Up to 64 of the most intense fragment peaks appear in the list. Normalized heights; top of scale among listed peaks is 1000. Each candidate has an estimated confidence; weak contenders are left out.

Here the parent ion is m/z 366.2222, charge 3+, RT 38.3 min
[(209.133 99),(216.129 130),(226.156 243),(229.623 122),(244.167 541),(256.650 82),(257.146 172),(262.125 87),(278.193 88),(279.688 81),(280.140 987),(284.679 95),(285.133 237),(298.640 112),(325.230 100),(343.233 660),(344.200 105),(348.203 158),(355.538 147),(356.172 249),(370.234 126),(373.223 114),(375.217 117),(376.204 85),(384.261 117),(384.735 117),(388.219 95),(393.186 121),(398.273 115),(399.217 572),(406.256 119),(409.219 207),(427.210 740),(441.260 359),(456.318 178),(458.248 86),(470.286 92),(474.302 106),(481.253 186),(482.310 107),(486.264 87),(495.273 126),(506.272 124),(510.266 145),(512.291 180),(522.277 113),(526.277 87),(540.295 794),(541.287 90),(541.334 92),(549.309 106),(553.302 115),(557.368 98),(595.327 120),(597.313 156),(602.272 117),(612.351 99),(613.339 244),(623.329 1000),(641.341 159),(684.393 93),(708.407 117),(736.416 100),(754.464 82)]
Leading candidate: AAHFITLVPK
Assignment confidence: very strong, 99%
Chemical formula: C53H85N13O12
Monoisotopic mass: 1095.6441 Da
Precursor mass error: +0.6 ppm
Matched intensity: 53%
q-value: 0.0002
Precursor neutral mass: 1095.645 Da
Peak assignments:
[(209.133 99) ?,(216.129 130) ?,(226.156 243) y2-H2O,(229.623 122) ?,(244.167 541) y2,(256.650 82) ?,(257.146 172) ?,(262.125 87) b3-H2O,(278.193 88) ?,(279.688 81) ?,(280.140 987) b3,(284.679 95) ?,(285.133 237) int(HF),(298.640 112) ?,(325.230 100) ?,(343.233 660) y3,(344.200 105) ?,(348.203 158) ?,(355.538 147) ?,(356.172 249) int(AHF),(370.234 126) ?,(373.223 114) ?,(375.217 117) ?,(376.204 85) ?,(384.261 117) ?,(384.735 117) ?,(388.219 95) ?,(393.186 121) ?,(398.273 115) ?,(399.217 572) a4,(406.256 119) ?,(409.219 207) ?,(427.210 740) b4,(441.260 359) ?,(456.318 178) y4,(458.248 86) ?,(470.286 92) ?,(474.302 106) ?,(481.253 186) ?,(482.310 107) ?,(486.264 87) ?,(495.273 126) ?,(506.272 124) ?,(510.266 145) ?,(512.291 180) ?,(522.277 113) b5-H2O,(526.277 87) ?,(540.295 794) b5,(541.287 90) ?,(541.334 92) ?,(549.309 106) ?,(553.302 115) ?,(557.368 98) y5,(595.327 120) ?,(597.313 156) ?,(602.272 117) ?,(612.351 99) ?,(613.339 244) ?,(623.329 1000) b6-H2O,(641.341 159) b6,(684.393 93) ?,(708.407 117) ?,(736.416 100) b7-H2O,(754.464 82) ?]

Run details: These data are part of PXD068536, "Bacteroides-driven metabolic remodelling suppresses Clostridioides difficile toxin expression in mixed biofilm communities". Species of origin: Phocaeicola dorei CL02T00C15. The study asks how Bacteroides species change Clostridioides difficile toxin expression in mixed biofilms. Proteomics compares Phocaeicola (Bacteroides) dorei biofilms grown alone with biofilms co-cultured with C. difficile, three biological replicates each. Recorded for this sample: strain: CL02T00C15; medium: SAB+ broth. Cleavage enzyme: trypsin. Instrument | timsTOF Pro.